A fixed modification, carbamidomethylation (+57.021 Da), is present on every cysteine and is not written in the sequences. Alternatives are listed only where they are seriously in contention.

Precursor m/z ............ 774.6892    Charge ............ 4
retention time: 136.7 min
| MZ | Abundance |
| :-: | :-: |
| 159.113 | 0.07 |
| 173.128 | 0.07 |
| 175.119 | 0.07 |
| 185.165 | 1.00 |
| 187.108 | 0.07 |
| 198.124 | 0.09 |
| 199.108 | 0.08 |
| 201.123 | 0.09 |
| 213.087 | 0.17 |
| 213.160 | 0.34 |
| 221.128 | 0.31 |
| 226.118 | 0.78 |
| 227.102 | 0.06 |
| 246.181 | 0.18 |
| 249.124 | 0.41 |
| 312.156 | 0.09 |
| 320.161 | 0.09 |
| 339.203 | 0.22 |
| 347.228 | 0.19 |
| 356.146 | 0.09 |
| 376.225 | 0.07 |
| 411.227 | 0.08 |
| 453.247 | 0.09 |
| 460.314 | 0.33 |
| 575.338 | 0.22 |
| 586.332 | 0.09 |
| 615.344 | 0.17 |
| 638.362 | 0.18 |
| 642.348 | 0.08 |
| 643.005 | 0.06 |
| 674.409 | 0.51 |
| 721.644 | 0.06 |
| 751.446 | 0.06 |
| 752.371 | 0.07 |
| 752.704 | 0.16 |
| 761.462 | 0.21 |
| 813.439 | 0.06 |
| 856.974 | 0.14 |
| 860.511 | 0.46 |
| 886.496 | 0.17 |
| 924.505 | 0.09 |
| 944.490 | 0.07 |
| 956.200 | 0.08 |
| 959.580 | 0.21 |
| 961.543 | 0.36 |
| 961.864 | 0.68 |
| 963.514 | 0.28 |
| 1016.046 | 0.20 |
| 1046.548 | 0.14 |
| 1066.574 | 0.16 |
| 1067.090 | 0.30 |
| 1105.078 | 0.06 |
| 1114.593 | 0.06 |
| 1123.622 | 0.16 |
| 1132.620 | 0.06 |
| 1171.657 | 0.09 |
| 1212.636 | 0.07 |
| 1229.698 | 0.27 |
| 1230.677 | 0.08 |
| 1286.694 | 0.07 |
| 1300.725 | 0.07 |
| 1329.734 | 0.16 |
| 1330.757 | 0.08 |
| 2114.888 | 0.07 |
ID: VLPELNGKLTGMAFRVPTPDVSVVDLTVK
Match confidence: good, 90%
Modified residues: none
Monoisotopic mass: 3094.7100 Da
Precursor error: +5.7 ppm
Precursor neutral mass: 3094.728 Da
Stretches of unproven order: V1-L2, P3-L9, G11-A13, F14-T18, P19-D20, S22-V23, V28-K29
Annotation: y2 (246.181); y3 (347.228); y4 (460.314); y5 (575.338); y6 (674.409); y8 (860.511); y9 (959.580); y11 (1171.657); y11(2+) (586.332); y16(2+) (886.496); y19(2+) (1016.046); y20(2+) (1066.574); y27(3+) (961.864); y27(4+) (721.644); b2 (213.160); y21-17(2+) (1114.593); a2 (185.165); int(VS-28) (159.113); int(TV-28) (173.128); int(VS) (187.108); int(PT) (199.108); int(TV) (201.123); int(PD) (213.087); int(PE) (227.102); int(PDV) (312.156)

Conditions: Digestion enzyme: trypsin. MS instrument: Q Exactive | fragmentation: HCD.